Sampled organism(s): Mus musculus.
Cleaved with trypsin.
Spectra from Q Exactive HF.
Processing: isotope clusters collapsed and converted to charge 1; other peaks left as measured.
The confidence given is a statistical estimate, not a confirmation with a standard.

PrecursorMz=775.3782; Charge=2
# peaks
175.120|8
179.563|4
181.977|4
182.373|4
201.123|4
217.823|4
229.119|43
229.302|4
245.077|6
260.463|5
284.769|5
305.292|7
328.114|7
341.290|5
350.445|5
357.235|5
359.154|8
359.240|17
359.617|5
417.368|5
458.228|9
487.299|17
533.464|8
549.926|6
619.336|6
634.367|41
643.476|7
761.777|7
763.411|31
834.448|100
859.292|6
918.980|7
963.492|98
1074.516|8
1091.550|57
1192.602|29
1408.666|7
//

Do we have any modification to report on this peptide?
Nope.

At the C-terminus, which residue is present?
R, that is, arginine.

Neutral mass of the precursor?
With 1.00728 as the proton mass, (m/z − 1.00728) × 2 = 1548.742 Da.

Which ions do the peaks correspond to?
834.45: y7, 963.49: y8, 1091.55: y9, 229.12: b2, 634.37: y5, 763.41: y6, 1192.60: y10, 487.30: y4, 359.24: y3, 359.15: int(ETQ), 1074.52: y9-NH3, 175.12: y1, 245.08: int(DE), 201.12: a2

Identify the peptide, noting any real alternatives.
LDETQEAEFQALR
Reliability: near certain

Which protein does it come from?
Isoform 2 of Serine/threonine-protein kinase TAO2 (Taok2, Q6ZQ29-2), residues 825 to 837 (not unique: other genes encoding it, 1).

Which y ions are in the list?
y1, y3, y4, y5, y6, y7, y8, y9 and y10.

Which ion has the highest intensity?
Identity of m/z 834.448: y7 - the last 7 residues (AEFQALR), charge 1+.